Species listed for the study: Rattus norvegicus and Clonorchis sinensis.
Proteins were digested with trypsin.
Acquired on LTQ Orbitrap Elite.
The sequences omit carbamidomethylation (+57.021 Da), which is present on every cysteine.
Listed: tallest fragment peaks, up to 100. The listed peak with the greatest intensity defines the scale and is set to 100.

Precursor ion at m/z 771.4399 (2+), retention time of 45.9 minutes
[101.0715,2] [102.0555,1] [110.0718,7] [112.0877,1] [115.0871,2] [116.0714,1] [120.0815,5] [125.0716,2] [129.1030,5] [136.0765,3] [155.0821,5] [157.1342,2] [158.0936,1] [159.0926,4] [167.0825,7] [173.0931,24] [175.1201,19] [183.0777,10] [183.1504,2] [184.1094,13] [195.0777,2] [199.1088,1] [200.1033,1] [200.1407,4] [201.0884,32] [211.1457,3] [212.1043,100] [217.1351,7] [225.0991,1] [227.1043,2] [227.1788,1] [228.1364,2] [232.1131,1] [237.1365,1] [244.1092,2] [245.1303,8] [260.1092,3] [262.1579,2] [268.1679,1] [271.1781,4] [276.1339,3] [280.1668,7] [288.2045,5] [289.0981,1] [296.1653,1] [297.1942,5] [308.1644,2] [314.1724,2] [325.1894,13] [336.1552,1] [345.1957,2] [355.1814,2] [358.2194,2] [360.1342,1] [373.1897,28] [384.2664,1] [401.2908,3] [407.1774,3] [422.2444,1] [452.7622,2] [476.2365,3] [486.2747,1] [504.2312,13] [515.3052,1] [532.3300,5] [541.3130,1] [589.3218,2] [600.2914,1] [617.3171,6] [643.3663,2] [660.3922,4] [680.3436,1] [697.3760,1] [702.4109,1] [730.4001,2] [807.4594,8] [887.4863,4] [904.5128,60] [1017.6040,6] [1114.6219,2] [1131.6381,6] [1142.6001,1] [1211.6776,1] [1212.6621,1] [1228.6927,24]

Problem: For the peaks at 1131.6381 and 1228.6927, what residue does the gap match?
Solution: For a gap of 97.0546, the match is proline (P), with residue mass 97.0528.

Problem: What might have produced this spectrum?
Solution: EAIPNIPFQMLLR (almost certain, 99%)

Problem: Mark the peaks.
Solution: [(101.0715, "immonium Q"), (102.0555, "a1"), (112.0877, "immonium R-NH3"), (120.0815, "immonium F"), (158.0936, "y1-NH3"), (173.0931, "a2"), (175.1201, "y1"), (183.0777, "b2-H2O"), (183.1504, "IP-CO internal"), (184.1094, "PN-CO internal"), (200.1407, "NI-CO internal"), (201.0884, "b2"), (211.1457, "IP internal"), (212.1043, "PN internal"), (217.1351, "PF-CO internal"), (227.1788, "LL internal"), (228.1364, "NI internal"), (232.1131, "QM-CO internal"), (245.1303, "PF internal"), (260.1092, "QM internal"), (271.1781, "y2-NH3"), (276.1339, "FQ internal"), (288.2045, "y2"), (296.1653, "b3-H2O"), (314.1724, "b3"), (325.1894, "IPN internal"), (358.2194, "MLL internal"), (373.1897, "PFQ internal"), (384.2664, "y3-NH3"), (401.2908, "y3"), (407.1774, "FQM internal"), (422.2444, "PNIP internal"), (452.7622, "y7²⁺"), (486.2747, "IPFQ internal"), (504.2312, "PFQM internal"), (515.3052, "y4-NH3"), (532.3300, "y4"), (617.3171, "PFQML internal"), (643.3663, "y5-NH3"), (660.3922, "y5"), (697.3760, "PNIPFQ internal"), (730.4001, "PFQMLL internal"), (807.4594, "y6"), (887.4863, "y7-NH3"), (904.5128, "y7"), (1017.6040, "y8"), (1114.6219, "y9-NH3"), (1131.6381, "y9"), (1211.6776, "y10-NH3"), (1228.6927, "y10")]